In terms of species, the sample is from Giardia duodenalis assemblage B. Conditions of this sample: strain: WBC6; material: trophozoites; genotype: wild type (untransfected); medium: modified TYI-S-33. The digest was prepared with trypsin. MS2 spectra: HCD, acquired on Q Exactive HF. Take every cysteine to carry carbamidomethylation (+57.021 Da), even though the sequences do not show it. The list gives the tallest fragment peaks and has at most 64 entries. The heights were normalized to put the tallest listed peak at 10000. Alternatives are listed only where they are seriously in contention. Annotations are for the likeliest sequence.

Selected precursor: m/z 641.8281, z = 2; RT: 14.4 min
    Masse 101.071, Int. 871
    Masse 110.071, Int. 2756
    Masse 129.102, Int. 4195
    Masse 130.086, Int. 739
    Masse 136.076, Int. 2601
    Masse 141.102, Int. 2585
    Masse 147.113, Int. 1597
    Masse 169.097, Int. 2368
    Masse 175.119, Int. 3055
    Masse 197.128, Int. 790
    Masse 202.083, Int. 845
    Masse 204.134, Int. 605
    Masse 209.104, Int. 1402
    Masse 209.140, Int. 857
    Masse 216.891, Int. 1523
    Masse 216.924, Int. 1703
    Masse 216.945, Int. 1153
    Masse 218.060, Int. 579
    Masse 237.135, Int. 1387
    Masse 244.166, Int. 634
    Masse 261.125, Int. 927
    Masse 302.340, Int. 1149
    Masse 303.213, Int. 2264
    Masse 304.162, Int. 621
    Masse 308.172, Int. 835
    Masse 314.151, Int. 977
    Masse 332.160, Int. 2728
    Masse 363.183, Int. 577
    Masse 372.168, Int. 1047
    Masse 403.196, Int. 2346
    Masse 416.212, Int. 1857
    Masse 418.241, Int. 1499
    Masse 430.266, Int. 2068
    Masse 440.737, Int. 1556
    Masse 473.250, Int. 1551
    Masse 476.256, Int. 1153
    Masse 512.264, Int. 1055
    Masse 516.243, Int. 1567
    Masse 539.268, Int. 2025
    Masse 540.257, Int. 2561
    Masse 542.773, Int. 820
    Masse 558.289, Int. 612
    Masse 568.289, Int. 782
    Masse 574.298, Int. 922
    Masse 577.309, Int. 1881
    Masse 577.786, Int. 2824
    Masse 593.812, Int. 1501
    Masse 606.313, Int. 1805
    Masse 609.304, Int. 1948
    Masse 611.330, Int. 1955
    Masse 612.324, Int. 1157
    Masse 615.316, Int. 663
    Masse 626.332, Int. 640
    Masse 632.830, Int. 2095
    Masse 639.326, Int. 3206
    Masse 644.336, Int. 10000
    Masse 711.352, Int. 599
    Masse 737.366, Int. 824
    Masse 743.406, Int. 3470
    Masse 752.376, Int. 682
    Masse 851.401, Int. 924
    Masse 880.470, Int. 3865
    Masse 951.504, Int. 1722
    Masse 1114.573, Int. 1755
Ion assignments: 147.11 = y1, 303.21 = y2, 418.24 = y3, 644.34 = y5, 743.41 = y6, 880.47 = y7, 440.74 = y7++, 951.50 = y8, 476.26 = y8++, 1114.57 = y9, 606.31 = y10++, 169.10 = b2, 332.16 = b3, 403.20 = b4, 540.26 = b5, 639.33 = b6, 129.10 = y1-H2O, 130.09 = y1-NH3, 626.33 = y5-H2O, 314.15 = b3-H2O, 141.10 = a2, 304.16 = a3, 512.26 = a5, 611.33 = a6, 632.83 = precursor-H2O++, 197.13 = internal VP, 209.10 = internal AH, 209.14 = internal HV-CO, 237.14 = internal HV, 261.13 = internal PY, 308.17 = internal AHV, 372.17 = internal YAH, 568.29 = internal PYAHV, 110.07 = immonium H, 136.08 = immonium Y
Plausible peptides:
#1 APYAHVPEDRK, probability 0.99
Modifications: none; Molecular formula: C57H87N17O17; Precursor mass error: -3.8 ppm; Intensity explained: 66%; Cleavages seen: 9 of 10; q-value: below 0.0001; Order taken from the database: P7-E8